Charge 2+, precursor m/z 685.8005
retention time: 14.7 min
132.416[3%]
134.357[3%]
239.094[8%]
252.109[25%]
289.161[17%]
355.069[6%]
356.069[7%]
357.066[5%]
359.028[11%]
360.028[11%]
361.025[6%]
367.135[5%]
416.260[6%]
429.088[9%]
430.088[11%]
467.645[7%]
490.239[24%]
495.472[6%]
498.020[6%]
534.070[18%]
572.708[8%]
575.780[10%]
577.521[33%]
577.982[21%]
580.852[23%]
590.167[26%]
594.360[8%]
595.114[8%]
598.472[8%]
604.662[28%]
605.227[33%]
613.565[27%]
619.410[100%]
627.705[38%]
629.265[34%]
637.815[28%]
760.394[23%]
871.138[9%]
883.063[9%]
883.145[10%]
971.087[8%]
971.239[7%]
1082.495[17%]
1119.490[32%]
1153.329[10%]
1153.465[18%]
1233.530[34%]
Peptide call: HNDEDTENALGR
How sure: probable, 90%
Modified residues: none | Precursor mass error: +0.4 ppm | Explained intensity: 16% | Bond coverage: 5 of 11 | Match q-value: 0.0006 | Source protein: GTP-binding protein (SS50377_18485, V6LN87) | Species: Spironucleus salmonicida | Residues the ladder does not order: E4-D5, T6-N8, A9-R12
Assigned peaks: b2 at 252.109 | b3 at 367.135 | y4 at 416.260 | y7 at 760.394 | y10 at 1119.490 | y11 at 1233.530

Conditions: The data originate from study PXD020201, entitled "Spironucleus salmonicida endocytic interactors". Material from Spironucleus salmonicida was analysed. The protease used was trypsin. Instrument = Orbitrap Fusion Lumos.